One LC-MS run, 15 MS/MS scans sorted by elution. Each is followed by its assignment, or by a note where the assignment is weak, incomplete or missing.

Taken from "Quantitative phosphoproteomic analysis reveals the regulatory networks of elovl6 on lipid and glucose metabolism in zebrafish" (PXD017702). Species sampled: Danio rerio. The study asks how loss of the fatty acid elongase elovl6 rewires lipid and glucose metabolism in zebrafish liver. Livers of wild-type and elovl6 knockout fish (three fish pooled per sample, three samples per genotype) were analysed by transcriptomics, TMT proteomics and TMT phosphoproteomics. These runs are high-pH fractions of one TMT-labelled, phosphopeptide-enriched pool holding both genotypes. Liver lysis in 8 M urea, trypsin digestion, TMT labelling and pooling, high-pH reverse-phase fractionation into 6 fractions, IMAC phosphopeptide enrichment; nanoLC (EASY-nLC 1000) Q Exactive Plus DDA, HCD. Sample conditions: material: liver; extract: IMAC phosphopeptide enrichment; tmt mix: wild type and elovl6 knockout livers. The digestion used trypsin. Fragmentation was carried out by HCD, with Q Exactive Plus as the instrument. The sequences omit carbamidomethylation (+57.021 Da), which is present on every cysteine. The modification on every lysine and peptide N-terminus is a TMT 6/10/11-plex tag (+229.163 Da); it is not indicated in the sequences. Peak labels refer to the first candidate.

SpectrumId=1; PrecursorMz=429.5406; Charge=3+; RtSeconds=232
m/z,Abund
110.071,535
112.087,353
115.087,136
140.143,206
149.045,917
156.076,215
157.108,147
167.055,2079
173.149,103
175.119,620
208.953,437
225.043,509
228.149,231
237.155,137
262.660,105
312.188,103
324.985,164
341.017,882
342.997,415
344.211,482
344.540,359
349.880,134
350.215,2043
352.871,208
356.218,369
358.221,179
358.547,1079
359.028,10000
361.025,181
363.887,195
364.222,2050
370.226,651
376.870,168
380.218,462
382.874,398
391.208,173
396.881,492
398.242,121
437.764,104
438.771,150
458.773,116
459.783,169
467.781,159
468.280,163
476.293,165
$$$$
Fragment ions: {"imm H": 110.071, "imm R-NH3": 112.087, "y1-H2O": 157.108, "y1": 175.119, "b2-H3PO4++": 228.149, "parent-H3PO4+++": 396.881, "y3": 468.280}
Putative IDs: {"S(+79.97)RS(+79.97)VHRR": "weak, 40%"}

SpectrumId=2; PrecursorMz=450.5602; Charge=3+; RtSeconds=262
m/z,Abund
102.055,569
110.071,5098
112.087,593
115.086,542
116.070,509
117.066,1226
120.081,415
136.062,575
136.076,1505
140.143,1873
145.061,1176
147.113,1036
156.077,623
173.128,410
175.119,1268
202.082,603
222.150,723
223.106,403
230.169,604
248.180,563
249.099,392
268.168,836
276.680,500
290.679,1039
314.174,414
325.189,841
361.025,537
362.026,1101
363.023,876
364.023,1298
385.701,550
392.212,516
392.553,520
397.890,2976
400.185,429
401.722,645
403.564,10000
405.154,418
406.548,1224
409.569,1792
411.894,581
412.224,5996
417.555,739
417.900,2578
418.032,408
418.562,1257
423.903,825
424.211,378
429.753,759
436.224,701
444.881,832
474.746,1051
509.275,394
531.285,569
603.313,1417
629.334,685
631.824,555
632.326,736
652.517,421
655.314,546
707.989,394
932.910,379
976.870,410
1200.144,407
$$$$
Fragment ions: none made
Putative IDs: no confident match

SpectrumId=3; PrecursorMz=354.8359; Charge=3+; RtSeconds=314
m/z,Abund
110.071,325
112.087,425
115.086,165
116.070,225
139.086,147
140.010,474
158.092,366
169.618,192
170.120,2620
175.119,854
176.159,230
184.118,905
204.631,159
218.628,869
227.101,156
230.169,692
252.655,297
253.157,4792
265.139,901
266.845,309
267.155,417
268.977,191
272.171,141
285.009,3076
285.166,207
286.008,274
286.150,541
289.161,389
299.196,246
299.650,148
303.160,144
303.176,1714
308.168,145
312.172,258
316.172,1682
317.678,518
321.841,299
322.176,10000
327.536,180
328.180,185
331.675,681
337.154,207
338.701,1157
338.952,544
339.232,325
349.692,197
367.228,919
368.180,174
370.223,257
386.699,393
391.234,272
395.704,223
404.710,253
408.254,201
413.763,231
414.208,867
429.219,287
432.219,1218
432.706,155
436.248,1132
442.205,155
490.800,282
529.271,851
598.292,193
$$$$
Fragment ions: none made
Putative IDs: unidentified

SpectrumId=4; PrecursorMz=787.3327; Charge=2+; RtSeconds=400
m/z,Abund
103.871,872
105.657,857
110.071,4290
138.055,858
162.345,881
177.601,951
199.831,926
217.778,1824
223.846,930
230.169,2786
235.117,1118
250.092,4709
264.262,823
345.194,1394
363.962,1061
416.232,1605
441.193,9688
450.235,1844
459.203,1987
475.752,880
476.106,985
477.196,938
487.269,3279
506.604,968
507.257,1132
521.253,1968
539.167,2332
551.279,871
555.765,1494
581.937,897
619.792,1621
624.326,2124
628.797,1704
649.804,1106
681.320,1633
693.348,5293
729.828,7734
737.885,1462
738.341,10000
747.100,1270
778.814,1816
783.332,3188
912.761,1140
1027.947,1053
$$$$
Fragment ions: none made
Putative IDs: not identified

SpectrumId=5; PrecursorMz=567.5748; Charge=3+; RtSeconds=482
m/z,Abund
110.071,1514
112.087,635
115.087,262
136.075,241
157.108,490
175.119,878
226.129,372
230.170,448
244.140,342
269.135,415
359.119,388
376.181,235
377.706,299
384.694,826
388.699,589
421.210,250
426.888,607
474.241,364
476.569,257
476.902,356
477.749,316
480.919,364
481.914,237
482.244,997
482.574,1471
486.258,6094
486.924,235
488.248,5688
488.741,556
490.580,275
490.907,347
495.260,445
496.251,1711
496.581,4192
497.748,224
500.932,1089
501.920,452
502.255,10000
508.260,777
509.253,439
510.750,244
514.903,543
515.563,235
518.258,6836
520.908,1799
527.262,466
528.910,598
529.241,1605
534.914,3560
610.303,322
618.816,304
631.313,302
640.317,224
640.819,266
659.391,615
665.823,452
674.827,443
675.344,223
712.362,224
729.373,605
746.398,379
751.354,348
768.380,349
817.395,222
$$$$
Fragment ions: none made
Putative IDs: none found

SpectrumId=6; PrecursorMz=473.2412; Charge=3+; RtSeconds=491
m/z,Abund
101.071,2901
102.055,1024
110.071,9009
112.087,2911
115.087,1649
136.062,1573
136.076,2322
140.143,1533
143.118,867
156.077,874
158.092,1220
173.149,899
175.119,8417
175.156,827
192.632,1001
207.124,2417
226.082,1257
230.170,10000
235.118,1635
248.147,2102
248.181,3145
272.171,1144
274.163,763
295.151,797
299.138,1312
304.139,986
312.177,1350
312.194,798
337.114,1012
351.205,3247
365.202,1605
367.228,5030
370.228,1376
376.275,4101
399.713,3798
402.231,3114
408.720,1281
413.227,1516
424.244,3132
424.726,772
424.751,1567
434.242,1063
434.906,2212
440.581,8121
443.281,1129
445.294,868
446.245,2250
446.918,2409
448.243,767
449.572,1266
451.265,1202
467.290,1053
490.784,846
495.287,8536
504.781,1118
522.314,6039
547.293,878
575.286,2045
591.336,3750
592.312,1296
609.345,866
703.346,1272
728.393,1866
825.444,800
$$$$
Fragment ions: {"imm Q": 101.071, "imm H": 110.071, "imm R-NH3": 112.087, "y1-NH3": 158.092, "y1": 175.119, "int(PH-CO)": 207.124, "intact tag": 230.170, "int(PH)": 235.118, "b2++": 248.147, "y2-NH3": 295.151, "y2": 312.177, "b4++": 365.202, "b1": 367.228, "b5-H3PO4++": 399.713, "y7-H3PO4++": 413.227, "parent-H3PO4+++": 440.581, "b6-H3PO4++": 448.243, "a2": 467.290, "b2": 495.287, "b7-H3PO4++": 504.781, "y4": 522.314, "y5-H3PO4": 591.336, "y6-H3PO4": 728.393, "y7-H3PO4": 825.444}
Putative IDs: {"HQPHS(+79.97)PIHR": "very strong, 98%"}
Modified residues: phosphorylation on S5
Species: Danio rerio

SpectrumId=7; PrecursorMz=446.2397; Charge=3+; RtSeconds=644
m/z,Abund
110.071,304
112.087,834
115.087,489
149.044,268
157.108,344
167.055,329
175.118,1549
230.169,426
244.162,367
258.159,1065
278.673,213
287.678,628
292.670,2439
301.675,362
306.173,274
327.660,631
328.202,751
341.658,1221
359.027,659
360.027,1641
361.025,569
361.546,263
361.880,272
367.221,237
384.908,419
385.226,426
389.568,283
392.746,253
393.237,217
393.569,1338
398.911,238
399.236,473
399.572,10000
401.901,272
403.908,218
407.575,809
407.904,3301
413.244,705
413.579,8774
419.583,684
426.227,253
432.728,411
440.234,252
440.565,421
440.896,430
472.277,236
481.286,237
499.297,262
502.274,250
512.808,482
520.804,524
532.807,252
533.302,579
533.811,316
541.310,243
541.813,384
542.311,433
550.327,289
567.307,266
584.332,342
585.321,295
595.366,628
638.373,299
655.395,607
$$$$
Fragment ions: none made
Putative IDs: unidentified

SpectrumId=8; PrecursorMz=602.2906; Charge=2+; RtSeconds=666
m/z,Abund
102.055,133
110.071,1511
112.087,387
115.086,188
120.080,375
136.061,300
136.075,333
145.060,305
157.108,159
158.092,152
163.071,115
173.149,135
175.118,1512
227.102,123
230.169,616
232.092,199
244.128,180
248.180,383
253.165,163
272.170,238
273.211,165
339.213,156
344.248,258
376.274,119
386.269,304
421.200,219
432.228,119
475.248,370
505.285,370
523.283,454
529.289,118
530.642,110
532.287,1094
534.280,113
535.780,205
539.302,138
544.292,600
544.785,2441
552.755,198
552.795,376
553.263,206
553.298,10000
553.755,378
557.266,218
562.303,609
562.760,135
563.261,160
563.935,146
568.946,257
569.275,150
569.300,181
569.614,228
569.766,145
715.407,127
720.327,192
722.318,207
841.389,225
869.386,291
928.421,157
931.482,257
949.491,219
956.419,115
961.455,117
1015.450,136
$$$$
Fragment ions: {"imm R-NH3": 112.087, "y1-H2O": 157.108, "y1-NH3": 158.092, "y1": 175.118, "intact tag": 230.169, "y4-NH3++": 244.128, "b1": 386.269, "b2": 553.263, "parent-H3PO4++": 553.298, "b4-H3PO4": 715.407, "y6-H3PO4": 720.327, "b5": 928.421, "b6-H3PO4": 931.482}
Putative IDs: {"RS(+79.97)M(+15.99)LDTR": "weak, 40%"}

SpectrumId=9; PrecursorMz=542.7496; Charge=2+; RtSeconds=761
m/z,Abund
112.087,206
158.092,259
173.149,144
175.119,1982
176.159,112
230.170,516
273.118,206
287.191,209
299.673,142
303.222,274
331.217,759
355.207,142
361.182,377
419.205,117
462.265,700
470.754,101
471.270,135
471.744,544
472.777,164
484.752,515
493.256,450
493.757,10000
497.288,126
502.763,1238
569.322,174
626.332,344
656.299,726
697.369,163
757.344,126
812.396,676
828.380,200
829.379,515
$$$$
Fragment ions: {"imm R-NH3": 112.087, "y1-NH3": 158.092, "y1": 175.119, "intact tag": 230.170, "y2-NH3": 273.118, "a1": 303.222, "b1": 331.217, "y3": 361.182, "parent-H3PO4++": 493.757, "b3-H3PO4": 497.288, "b4-H3PO4": 626.332, "y6-H3PO4": 656.299, "b5-H3PO4": 697.369, "b6-H3PO4": 812.396}
Putative IDs: {"TPS(+79.97)EADR": "strong, 85%"}
Modified residues: phosphorylation on S3
Species: Danio rerio

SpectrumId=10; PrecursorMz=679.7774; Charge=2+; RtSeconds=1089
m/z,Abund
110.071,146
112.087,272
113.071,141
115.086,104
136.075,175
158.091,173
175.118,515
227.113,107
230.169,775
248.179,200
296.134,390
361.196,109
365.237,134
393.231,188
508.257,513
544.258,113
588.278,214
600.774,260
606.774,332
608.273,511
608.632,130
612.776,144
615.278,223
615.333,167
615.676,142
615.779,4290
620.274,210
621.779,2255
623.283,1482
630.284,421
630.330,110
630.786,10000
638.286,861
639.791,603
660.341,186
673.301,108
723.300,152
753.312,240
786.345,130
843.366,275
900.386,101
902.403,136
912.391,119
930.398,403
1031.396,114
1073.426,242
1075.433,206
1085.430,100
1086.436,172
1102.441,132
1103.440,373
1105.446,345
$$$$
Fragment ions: {"imm R-NH3": 112.087, "imm Y": 136.075, "y1-NH3": 158.091, "y1": 175.118, "intact tag": 230.169, "a1": 365.237, "b1": 393.231, "b2": 508.257, "b3": 623.283, "parent-H3PO4++": 630.786, "y6-H3PO4": 638.286, "y7-H3PO4": 753.312, "b4": 786.345, "b5": 843.366, "a6": 902.403, "b6-H2O": 912.391, "b6": 930.398}
Putative IDs: {"YDDYGSSS(+79.97)R": "weak, 55%", "YDDYGSS(+79.97)SR": "very weak, 25%", "YDDYGS(+79.97)SSR": "very weak, 5%"}
Same sequence; the site is what is uncertain.
Species: Danio rerio

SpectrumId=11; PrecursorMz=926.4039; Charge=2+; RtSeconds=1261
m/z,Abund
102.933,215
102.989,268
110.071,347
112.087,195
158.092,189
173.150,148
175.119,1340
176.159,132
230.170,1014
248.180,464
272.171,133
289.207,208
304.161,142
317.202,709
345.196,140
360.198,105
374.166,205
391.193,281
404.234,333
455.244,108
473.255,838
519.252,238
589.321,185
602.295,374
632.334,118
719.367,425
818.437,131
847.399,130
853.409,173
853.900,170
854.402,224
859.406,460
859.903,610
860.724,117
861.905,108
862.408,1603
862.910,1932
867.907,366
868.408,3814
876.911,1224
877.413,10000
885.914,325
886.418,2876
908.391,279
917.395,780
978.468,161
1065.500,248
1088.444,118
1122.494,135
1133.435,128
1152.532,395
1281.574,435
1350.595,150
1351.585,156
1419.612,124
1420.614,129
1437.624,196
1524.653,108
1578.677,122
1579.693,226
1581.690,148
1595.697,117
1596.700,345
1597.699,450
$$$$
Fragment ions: none made
Putative IDs: unidentified

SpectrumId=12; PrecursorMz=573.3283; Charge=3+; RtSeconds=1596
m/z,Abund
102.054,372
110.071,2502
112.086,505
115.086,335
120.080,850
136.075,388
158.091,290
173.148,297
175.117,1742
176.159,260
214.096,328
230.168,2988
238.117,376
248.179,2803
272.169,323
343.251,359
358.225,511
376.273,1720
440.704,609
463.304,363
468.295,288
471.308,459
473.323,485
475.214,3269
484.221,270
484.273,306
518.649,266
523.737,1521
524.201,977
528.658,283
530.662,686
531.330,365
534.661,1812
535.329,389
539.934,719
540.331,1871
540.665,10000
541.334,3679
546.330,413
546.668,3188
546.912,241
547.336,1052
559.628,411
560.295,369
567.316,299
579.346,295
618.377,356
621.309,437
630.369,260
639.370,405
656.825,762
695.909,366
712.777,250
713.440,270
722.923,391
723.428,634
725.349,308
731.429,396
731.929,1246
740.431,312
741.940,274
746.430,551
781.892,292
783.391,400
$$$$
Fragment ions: {"intact tag": 230.168, "b1": 343.251, "y1": 376.273, "y2": 463.304, "y4++": 468.295, "parent-H3PO4+++": 540.665, "y6-H3PO4++": 546.330, "parent-H2O+++": 567.316, "b7-H3PO4++": 579.346, "y8-H3PO4++": 639.370}
Putative IDs: {"LSVSS(+79.97)KDSK": "very weak, 30%", "LSVS(+79.97)SKDSK": "very weak, 25%", "LS(+79.97)VSSKDSK": "very weak, 5%"}
Same sequence; the site is what is uncertain.

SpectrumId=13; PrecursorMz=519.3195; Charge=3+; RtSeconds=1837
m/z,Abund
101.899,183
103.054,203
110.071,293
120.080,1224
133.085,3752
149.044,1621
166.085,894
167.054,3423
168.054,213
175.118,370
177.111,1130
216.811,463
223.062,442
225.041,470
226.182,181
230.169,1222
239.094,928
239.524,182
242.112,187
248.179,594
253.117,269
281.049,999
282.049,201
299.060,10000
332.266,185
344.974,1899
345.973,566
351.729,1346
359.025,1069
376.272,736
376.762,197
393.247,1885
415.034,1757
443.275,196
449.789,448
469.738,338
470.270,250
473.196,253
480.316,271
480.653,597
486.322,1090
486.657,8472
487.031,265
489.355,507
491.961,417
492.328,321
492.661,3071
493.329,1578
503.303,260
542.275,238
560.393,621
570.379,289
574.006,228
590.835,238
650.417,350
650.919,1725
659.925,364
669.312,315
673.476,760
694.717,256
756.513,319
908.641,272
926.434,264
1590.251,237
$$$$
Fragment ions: {"intact tag": 230.169, "b2++": 351.729, "y1": 376.272, "b3-H3PO4++": 393.247, "b4-H3PO4++": 449.789, "parent-H3PO4+++": 486.657, "y2": 489.355, "y3": 560.393, "b6++": 590.835, "y4": 673.476, "y5-H3PO4": 756.513}
Putative IDs: {"KDT(+79.97)LALK": "strong, 85%"}
Modified residues: phosphorylation on T3

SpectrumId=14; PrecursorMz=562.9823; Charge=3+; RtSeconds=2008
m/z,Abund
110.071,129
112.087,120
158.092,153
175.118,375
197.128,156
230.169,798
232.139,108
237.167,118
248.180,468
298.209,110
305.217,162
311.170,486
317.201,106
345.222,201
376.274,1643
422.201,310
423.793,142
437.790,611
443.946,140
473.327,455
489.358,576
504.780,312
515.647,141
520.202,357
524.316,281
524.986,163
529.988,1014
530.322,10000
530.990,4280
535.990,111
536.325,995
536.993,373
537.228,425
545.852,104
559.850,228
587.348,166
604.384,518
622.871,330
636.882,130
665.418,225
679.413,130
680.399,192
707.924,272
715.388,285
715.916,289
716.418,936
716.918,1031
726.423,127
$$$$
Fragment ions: {"imm R-NH3": 112.087, "y1-NH3": 158.092, "y1": 175.118, "intact tag": 230.169, "y2": 232.139, "b1": 317.201, "y3": 345.222, "b4++": 437.790, "parent-H3PO4+++": 530.322, "b6++": 559.850, "y9-H3PO4++": 587.348, "b8-H3PO4++": 622.871, "y10-H3PO4++": 636.882, "b9-H3PO4++": 679.413, "b10-H3PO4++": 707.924, "y7-H3PO4": 715.388}
Putative IDs: {"SVTKPFGS(+79.97)IGR": "strong, 90%"}
Modified residues: phosphorylation on S8
Species: Danio rerio

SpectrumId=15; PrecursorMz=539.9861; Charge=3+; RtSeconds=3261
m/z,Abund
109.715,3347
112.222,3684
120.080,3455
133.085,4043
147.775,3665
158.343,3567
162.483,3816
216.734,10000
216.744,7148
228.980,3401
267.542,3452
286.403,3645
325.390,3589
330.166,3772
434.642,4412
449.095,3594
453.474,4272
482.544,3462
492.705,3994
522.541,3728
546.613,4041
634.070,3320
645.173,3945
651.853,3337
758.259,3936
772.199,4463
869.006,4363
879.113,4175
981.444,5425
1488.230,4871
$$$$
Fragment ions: none made
Putative IDs: no peptide assigned